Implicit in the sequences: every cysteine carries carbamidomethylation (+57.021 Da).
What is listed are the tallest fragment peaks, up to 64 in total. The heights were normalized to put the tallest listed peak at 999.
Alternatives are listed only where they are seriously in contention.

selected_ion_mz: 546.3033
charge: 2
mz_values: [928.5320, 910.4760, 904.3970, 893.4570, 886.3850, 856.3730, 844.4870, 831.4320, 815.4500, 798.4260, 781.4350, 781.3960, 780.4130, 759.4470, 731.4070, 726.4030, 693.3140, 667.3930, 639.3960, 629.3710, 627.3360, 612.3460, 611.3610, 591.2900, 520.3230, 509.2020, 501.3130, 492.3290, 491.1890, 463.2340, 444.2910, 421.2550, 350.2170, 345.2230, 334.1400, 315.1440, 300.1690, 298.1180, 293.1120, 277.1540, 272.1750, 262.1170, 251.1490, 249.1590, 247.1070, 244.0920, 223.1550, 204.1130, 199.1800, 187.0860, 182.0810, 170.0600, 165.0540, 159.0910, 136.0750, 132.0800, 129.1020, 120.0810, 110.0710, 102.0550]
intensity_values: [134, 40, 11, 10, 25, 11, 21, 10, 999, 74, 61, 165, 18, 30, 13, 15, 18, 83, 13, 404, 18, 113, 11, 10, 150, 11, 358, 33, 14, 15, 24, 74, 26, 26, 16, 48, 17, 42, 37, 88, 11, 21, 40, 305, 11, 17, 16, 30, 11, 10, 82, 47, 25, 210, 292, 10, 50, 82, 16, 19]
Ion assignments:
| m/z | ion |
|---|---|
| 345.2230 | y3 |
| 444.2910 | y4 |
| 501.3130 | y5 |
| 629.3710 | y6 |
| 815.4500 | y7 |
| 928.5320 | y8 |
| 277.1540 | b2 |
| 463.2340 | b3 |
| 591.2900 | b4 |
| 612.3460 | y6-NH3 |
| 798.4260 | y7-NH3 |
| 249.1590 | a2 |
| 272.1750 | LW-CO internal |
| 300.1690 | LW internal |
| 315.1440 | WQ internal |
| 136.0750 | Y immonium |
| 159.0910 | W immonium |
Peptide: YLWQGVRVA
Confidence: 0.99
PTMs: none
Chemical formula: C52H78N14O12
Mass error: -0.3 ppm
Backbone bonds with an ion: 6 of 8
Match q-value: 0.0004
Protein: Translation initiation factor eIF2B subunit epsilon (EIF2B5, Q13144)

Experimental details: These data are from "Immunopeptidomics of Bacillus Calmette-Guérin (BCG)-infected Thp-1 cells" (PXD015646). Experimental condition: organism: Homo sapiens infected with Mycobacterium bovis BCG; strain: THP-1; material: macrophage-like cells (PMA-differentiated); treatment: infection with BCG-GFP; extract: HLA class I-bound peptides (W6/32 immunoprecipitation); fraction: pooled odd HPLC fractions. Keep in mind that nobody digested this sample with a protease before measuring it. Spectra were acquired on Orbitrap Fusion Lumos.